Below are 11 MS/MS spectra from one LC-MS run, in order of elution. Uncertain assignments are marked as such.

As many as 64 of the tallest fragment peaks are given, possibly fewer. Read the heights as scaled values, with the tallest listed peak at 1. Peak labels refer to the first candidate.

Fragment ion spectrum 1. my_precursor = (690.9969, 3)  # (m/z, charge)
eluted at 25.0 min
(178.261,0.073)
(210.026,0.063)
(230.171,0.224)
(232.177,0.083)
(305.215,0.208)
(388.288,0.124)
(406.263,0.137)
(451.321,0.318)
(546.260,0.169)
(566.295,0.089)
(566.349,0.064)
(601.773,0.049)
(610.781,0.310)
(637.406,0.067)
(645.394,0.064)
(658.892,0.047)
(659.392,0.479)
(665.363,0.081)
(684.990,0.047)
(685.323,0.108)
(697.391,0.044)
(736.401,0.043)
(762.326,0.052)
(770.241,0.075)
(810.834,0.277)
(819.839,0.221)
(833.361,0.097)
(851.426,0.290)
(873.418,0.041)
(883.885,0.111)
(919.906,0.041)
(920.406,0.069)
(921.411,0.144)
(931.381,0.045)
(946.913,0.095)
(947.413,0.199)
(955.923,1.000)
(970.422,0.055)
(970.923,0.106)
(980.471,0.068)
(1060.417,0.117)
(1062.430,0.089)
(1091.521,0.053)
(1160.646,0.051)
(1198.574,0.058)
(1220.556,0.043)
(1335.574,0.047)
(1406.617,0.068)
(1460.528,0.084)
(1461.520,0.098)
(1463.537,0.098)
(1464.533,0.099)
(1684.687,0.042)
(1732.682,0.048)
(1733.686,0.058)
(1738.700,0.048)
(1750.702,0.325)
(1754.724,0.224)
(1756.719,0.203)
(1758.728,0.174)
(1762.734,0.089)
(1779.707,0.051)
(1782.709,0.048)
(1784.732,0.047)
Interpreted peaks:
whole tag 305.215
b(1) 406.263
y(1) 451.321
y(7)^2 546.260
b(2) 566.295
y(8)-18^2 601.773
y(8)^2 610.781
b(3) 665.363
precursor-18^3 684.990
precursor-17^3 685.323
b(4) 736.401
y(12)^2 833.361
b(5) 851.426
b(6) 980.471
y(7) 1091.521
y(8) 1220.556
y(9) 1335.574
y(10) 1406.617
Best candidate: [+304.2071]-TC[+57.0215]VADESAANC[+57.0215]DK[+304.2071] with a sodium ion in place of a proton (+21.982 Da) (unlocalised) (0.90)

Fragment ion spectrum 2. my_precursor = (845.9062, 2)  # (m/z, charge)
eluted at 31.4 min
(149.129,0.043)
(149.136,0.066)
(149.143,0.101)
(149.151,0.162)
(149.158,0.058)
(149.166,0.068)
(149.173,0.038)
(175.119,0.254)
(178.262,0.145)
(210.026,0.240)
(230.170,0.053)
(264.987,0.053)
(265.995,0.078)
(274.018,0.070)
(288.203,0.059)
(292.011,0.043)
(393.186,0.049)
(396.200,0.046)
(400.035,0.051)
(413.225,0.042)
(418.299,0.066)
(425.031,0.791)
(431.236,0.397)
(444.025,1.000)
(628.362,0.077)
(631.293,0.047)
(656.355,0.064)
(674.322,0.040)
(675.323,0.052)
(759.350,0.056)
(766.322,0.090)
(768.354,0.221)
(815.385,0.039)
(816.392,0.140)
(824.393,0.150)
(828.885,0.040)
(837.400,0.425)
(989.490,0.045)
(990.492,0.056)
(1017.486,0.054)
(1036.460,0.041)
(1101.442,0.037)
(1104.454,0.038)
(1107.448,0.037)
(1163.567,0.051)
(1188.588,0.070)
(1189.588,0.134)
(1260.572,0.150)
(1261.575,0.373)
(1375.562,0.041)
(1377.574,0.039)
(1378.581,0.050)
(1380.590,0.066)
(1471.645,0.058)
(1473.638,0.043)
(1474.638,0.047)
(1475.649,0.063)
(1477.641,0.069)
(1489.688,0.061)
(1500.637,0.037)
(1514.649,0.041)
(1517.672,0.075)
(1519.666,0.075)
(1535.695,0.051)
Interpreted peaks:
y(1) 175.119
y(3)-18 413.225
b(1) 418.299
y(3) 431.236
a(3) 628.362
b(3) 656.355
y(5) 674.322
a(6) 989.490
a(6) iso1 990.492
b(6) 1017.486
b(8) 1260.572
Best candidate: [+304.2071]-LSEMTEQDQQR with a sodium ion in place of a proton (+21.982 Da); the site is not settled (0.90)

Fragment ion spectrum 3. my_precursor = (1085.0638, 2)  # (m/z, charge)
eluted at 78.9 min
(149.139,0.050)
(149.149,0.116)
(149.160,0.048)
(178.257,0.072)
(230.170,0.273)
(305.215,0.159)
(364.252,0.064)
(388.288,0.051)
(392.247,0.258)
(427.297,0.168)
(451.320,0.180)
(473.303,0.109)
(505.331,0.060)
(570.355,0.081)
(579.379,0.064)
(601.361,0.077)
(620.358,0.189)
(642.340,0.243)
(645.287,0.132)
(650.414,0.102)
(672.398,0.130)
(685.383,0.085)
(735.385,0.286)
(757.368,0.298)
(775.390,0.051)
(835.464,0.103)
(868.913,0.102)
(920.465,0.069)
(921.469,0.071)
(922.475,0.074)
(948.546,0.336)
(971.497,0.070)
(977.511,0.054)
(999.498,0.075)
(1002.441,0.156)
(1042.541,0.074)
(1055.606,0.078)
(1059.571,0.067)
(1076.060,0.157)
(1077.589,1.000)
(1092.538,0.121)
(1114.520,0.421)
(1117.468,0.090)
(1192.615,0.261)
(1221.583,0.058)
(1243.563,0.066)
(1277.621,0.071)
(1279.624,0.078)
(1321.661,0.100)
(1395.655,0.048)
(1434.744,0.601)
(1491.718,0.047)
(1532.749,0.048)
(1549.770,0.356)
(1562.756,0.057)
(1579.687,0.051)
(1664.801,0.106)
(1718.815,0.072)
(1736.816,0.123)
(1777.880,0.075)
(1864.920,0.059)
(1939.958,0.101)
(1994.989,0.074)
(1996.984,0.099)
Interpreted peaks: no assignments
Best candidate: unidentified

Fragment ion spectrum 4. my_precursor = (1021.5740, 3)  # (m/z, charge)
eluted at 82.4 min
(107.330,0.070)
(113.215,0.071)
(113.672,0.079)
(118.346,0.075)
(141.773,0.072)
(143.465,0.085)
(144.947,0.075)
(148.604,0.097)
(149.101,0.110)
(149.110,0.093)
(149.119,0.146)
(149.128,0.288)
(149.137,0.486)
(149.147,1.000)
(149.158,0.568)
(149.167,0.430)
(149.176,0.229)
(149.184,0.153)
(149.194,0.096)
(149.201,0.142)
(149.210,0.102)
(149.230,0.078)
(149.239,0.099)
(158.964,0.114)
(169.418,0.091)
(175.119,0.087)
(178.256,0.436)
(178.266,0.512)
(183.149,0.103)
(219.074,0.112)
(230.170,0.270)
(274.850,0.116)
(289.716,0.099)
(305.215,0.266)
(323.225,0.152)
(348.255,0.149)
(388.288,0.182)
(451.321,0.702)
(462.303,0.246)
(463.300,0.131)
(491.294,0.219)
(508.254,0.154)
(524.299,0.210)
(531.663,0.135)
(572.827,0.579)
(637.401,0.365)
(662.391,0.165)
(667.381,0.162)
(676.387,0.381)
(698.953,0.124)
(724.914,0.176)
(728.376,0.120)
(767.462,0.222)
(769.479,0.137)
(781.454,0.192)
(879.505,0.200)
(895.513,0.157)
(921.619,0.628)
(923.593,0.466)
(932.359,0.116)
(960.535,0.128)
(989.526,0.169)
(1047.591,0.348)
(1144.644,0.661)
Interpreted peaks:
whole tag 305.215
y(1) 451.321
b(2)^2 462.303
a(1) 463.300
b(1) 491.294
PPANQ internal 508.254
y(6)^2 524.299
y(7)^2 572.827
y(2) 637.401
b(5)-18^2 667.381
b(5)^2 676.387
b(6)^2 724.914
b(7)^2 781.454
y(4) 879.505
b(9)^2 895.513
b(2) 923.593
y(6) 1047.591
y(7) 1144.644
Best candidate: [+304.2071]-WK[+304.2071]PW[+15.9949]EPLVEEPPANQWK[+304.2071] (0.60); alternatively [+304.2071]-WK[+304.2071]P[+15.9949]WEPLVEEPPANQWK[+304.2071] (0.15)

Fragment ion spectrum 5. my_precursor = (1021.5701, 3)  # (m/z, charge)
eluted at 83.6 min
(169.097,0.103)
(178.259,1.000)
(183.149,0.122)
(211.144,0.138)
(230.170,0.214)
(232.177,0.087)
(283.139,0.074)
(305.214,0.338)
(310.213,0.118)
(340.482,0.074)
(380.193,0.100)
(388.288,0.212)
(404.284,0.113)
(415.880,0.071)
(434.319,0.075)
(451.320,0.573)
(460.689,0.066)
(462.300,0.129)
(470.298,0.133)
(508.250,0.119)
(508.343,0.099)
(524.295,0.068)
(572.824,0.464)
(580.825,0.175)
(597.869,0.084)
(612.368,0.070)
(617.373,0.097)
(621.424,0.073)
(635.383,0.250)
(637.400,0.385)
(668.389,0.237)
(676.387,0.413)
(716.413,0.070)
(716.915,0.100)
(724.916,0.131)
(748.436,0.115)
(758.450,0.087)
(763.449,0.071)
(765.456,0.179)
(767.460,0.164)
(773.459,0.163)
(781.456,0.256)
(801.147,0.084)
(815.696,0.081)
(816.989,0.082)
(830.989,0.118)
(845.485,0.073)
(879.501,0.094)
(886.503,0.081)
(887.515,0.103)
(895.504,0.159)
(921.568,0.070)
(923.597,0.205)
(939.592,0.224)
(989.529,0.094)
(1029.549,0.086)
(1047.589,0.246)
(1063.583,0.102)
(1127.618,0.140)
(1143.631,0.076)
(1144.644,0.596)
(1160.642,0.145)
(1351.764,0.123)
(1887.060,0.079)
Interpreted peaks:
PA internal 169.097
PL-28 internal 183.149
PL internal 211.144
PAN internal 283.139
whole tag 305.214
PLV internal 310.213
PPAN internal 380.193
y(1) 451.320
b(2)^2 470.298
PPANQ internal 508.250
y(6)^2 524.295
y(7)^2 572.824
y(2) 637.400
b(5)^2 676.387
b(6)^2 724.916
y(3)-17 748.436
y(3) 765.456
b(7)^2 781.456
b(8)^2 830.989
K[+304.2071]PWE internal 845.485
y(4) 879.501
b(9)-18^2 886.503
b(9)^2 895.504
b(2) 939.592
y(6) 1047.589
y(7)-17 1127.618
y(7) 1144.644
b(5) 1351.764
Best candidate: [+304.2071]-W[+15.9949]K[+304.2071]PWEPLVEEPPANQWK[+304.2071] (0.35); alternatively [+304.2071]-WK[+304.2071]PW[+15.9949]EPLVEEPPANQWK[+304.2071] (0.30); alternatively [+304.2071]-WK[+304.2071]P[+15.9949]WEPLVEEPPANQWK[+304.2071] (0.10)

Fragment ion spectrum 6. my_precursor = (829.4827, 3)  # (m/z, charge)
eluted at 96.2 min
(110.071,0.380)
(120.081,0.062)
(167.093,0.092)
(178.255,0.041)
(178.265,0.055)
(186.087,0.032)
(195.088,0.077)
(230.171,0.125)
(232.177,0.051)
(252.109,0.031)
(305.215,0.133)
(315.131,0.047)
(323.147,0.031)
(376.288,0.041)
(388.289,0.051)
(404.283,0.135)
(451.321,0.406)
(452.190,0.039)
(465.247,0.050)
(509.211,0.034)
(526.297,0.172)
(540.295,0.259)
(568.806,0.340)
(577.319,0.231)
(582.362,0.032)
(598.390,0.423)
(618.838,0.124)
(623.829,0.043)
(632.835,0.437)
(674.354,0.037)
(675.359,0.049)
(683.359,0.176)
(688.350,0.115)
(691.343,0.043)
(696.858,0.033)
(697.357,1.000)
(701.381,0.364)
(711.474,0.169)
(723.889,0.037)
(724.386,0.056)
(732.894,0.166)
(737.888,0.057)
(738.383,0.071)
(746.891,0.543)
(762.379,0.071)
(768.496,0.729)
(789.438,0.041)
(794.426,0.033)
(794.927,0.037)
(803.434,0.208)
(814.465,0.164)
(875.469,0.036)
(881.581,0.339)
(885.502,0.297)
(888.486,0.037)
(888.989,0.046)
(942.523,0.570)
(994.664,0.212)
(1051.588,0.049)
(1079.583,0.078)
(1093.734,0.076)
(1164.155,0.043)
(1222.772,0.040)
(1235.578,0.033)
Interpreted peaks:
immonium H 110.071
immonium F 120.081
GH-28 internal 167.093
GQ internal 186.087
GH internal 195.088
GHG internal 252.109
whole tag 305.215
GQE internal 315.131
HGQ internal 323.147
a(1) 376.288
b(1) 404.283
y(1) 451.321
HGQE internal 452.190
b(8)^2 540.295
b(9)^2 568.806
y(2) 598.390
b(10)-18^2 623.829
b(10)^2 632.835
b(11)-18^2 688.350
b(11)^2 697.357
b(4) 701.381
y(3) 711.474
b(12)-18^2 737.888
b(12)-17^2 738.383
b(12)^2 746.891
y(4) 768.496
b(13)-18^2 794.426
b(13)-17^2 794.927
b(13)^2 803.434
b(5) 814.465
y(5) 881.581
b(6) 885.502
b(15)^2 888.486
b(15)^2 iso1 888.989
b(7) 942.523
y(6) 994.664
a(8) 1051.588
b(8) 1079.583
y(7) 1093.734
y(8) 1222.772
Best candidate: [+304.2071]-VEAD[-18.0106]LAGHGQEVLIGLFK[+304.2071] (0.50); alternatively [+304.2071]-VE[-18.0106]ADLAGHGQEVLIGLFK[+304.2071] (0.40)

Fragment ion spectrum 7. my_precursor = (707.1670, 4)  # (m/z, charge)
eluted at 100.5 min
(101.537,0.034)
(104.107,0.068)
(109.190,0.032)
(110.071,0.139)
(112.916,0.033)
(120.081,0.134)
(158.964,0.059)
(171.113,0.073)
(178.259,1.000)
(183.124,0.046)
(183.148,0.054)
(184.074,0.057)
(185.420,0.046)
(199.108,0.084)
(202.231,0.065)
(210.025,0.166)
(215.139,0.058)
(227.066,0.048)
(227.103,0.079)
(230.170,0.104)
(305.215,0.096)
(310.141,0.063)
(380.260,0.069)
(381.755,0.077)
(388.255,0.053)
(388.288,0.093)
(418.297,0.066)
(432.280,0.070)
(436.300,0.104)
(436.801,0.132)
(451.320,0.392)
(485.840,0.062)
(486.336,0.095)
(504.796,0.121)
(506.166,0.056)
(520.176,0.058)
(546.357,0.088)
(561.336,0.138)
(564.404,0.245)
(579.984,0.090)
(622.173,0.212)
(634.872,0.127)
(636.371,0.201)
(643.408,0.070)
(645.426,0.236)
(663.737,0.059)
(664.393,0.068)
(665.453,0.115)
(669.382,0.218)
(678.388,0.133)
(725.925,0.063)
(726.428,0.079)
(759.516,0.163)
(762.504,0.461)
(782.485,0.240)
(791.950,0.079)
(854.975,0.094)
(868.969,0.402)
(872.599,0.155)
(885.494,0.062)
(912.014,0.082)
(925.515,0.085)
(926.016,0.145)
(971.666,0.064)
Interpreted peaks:
immonium H 110.071
immonium F 120.081
AV internal 171.113
TP internal 199.108
LT internal 215.139
PE internal 227.103
whole tag 305.215
y(4)^2 381.755
y(5)^2 432.280
y(1) 451.320
b(7)^2 504.796
b(3) 546.357
b(8)^2 561.336
y(2) 564.404
b(9)^2 634.872
b(4) 645.426
y(3) 665.453
b(10)^2 669.382
b(11)^2 725.925
b(11)^2 iso1 726.428
y(4) 762.504
b(5) 782.485
b(14)^2 868.969
b(15)^2 925.515
b(15)^2 iso1 926.016
Best candidate: [+304.2071]-GIAVHPELFS[-18.0106]IDNGLLTPTLK[+304.2071] (0.60); alternatively [+304.2071]-GIAVHPELFSID[-18.0106]NGLLTPTLK[+304.2071] (0.30)

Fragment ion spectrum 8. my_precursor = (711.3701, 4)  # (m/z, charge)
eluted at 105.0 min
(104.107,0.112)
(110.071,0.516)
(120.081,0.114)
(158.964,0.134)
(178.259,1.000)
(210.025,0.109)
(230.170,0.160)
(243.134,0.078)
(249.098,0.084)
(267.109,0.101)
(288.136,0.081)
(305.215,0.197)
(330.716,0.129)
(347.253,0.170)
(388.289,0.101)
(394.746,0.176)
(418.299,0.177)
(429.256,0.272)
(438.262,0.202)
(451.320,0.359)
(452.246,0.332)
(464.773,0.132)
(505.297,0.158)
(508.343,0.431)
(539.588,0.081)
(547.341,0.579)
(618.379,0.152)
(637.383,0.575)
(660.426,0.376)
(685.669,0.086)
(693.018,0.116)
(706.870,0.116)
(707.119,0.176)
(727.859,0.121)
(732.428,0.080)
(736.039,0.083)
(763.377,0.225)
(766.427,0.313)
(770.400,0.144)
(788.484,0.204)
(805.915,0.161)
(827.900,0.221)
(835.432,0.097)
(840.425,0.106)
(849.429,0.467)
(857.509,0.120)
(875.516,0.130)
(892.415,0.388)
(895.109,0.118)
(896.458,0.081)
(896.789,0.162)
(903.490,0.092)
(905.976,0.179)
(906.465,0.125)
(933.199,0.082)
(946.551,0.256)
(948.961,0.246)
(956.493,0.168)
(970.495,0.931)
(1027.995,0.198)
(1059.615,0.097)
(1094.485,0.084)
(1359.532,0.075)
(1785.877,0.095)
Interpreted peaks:
immonium H 110.071
EL internal 243.134
EH-18 internal 249.098
EH internal 267.109
whole tag 305.215
b(1) 418.299
y(1) 451.320
y(5)^2 452.246
y(2) 508.343
b(2) 547.341
y(3) 637.383
b(3) 660.426
y(16)^3 685.669
precursor-18^4 706.870
precursor-17^4 707.119
y(10)^2 727.859
y(11)^2 763.377
y(4) 766.427
b(4) 788.484
y(12)^2 827.900
b(5)-18 857.509
b(5) 875.516
y(13)^2 892.415
y(5) 903.490
b(6) 946.551
y(14)^2 948.961
y(16)^2 1027.995
Best candidate: [+304.2071]-LELQSALEEAEASLEHEEGK[+304.2071] with a sodium ion in place of a proton (+21.982 Da) (unlocalised) (0.90)

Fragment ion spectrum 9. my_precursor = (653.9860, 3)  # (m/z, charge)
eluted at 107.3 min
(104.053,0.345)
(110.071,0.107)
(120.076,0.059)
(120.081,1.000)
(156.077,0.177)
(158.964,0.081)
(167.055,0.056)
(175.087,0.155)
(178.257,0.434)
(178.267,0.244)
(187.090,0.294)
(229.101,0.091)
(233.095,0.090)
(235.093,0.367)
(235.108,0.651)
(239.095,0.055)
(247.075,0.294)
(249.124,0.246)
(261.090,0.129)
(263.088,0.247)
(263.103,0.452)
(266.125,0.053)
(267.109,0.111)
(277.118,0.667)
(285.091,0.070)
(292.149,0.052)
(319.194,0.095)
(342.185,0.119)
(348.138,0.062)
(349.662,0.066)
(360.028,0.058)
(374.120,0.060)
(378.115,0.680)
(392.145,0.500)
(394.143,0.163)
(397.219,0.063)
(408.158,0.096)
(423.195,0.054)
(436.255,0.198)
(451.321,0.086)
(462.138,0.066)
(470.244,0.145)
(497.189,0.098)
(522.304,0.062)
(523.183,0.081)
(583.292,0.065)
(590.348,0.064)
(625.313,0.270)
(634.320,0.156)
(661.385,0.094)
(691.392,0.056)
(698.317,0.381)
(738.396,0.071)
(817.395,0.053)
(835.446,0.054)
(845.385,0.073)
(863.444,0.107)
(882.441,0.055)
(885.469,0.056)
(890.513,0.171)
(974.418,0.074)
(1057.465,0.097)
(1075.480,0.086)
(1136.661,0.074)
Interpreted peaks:
immonium M 104.053
immonium H 110.071
immonium F 120.081
y(1) 156.077
y(2)-18 266.125
y(2)-17 267.109
LPM internal 342.185
DFE internal 392.145
y(3) 397.219
b(1) 436.255
PMLQ internal 470.244
b(2) 583.292
y(5) 625.313
b(3)-64 634.320
b(3) 698.317
y(6) 738.396
a(4) 817.395
b(4) 845.385
y(7) 885.469
b(6)-18 1057.465
b(6) 1075.480
Best candidate: [+304.2071]-MM[+15.9949]DFETFLPMLQH (0.98)
Monoisotopic mass: 1958.9265 Da
Intensity explained: 36%
Peptide ends: one end was not made by the enzyme

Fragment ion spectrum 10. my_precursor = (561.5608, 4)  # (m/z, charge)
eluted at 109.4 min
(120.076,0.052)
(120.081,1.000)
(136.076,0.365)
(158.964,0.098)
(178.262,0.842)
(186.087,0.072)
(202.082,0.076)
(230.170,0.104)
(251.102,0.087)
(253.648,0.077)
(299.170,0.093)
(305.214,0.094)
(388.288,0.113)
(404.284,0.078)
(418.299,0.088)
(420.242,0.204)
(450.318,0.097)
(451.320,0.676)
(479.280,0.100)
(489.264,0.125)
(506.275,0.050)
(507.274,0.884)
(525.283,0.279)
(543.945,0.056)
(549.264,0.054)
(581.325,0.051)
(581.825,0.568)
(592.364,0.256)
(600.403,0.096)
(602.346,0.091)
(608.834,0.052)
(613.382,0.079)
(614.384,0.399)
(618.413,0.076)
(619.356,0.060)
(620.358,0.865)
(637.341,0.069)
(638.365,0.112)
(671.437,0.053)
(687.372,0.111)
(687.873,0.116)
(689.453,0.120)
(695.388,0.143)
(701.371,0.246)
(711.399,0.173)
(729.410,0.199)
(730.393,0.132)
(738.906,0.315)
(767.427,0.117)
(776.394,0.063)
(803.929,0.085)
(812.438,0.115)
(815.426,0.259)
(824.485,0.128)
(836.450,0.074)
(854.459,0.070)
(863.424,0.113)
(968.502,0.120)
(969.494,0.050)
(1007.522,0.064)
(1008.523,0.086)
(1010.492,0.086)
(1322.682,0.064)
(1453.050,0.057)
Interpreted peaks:
immonium F 120.081
immonium Y 136.076
GQ internal 186.087
SN internal 202.082
LD[+21.9819] internal 251.102
IGQ internal 299.170
whole tag 305.214
b(1) 420.242
y(1) 451.320
a(2) 479.280
b(2)-18 489.264
b(2) 507.274
y(6)^2 525.283
y(7)^2 581.825
a(3) 592.364
b(3)-18 602.346
y(2) 614.384
b(3) 620.358
y(8)^2 638.365
y(9)^2 695.388
y(10)-17^2 730.393
y(10)^2 738.906
b(4) 767.427
y(11)-17^2 803.929
y(11)^2 812.438
b(5)-18 836.450
b(5) 854.459
b(6) 968.502
Best candidate: [+304.2071]-DSIFSNLIGQLDYK[+304.2071] and a sodium ion in place of a proton (+21.982 Da), position not fixed by the fragments (0.90)

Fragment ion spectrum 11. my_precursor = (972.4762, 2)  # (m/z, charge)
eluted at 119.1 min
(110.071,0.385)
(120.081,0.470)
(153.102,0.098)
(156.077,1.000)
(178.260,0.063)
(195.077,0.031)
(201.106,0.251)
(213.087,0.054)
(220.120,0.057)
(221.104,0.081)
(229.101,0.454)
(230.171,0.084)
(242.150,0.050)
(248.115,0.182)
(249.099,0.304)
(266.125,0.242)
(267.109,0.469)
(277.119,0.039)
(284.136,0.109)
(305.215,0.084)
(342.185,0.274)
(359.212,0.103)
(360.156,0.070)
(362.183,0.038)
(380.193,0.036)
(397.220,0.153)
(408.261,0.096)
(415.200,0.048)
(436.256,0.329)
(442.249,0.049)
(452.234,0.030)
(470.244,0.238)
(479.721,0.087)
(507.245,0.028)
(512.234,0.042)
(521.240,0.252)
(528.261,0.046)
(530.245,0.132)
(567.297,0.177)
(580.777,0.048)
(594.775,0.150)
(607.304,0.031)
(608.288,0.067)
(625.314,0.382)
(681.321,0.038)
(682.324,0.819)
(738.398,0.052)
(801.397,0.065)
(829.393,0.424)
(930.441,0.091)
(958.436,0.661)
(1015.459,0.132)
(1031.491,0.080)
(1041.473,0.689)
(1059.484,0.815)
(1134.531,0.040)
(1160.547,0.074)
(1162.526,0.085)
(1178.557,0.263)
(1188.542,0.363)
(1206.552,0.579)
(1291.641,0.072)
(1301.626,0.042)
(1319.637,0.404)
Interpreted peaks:
immonium H 110.071
immonium F 120.081
y(1) 156.077
PM-28 internal 201.106
PM internal 229.101
LQ internal 242.150
y(2)-18 266.125
y(2)-17 267.109
FE internal 277.119
y(2) 284.136
whole tag 305.215
LPM internal 342.185
y(3)-17 380.193
y(3) 397.220
a(1) 408.261
b(1) 436.256
PMLQ internal 470.244
y(4) 528.261
b(2) 567.297
y(5)-17 608.288
y(5) 625.314
b(3) 682.324
y(6) 738.398
a(4) 801.397
b(4) 829.393
a(5) 930.441
b(5) 958.436
a(6) 1031.491
b(6)-18 1041.473
b(6) 1059.484
a(7) 1178.557
b(7)-18 1188.542
b(7) 1206.552
a(8) 1291.641
b(8)-18 1301.626
b(8) 1319.637
Best candidate: [+304.2071]-MMDFETFLPMLQH (0.99)
Monoisotopic mass: 1942.9316 Da
Intensity explained: 82%
Peptide ends: one end was not made by the enzyme

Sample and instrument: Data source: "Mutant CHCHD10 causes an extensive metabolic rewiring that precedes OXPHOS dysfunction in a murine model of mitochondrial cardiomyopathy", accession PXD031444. The sample analysed here came from Mus musculus. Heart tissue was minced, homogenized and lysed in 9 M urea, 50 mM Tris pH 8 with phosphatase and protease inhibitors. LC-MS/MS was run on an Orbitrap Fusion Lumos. Conditions of this sample: material: heart. Proteolysis was carried out with trypsin. Fragmentation was carried out by HCD, with Orbitrap Fusion Lumos as the instrument.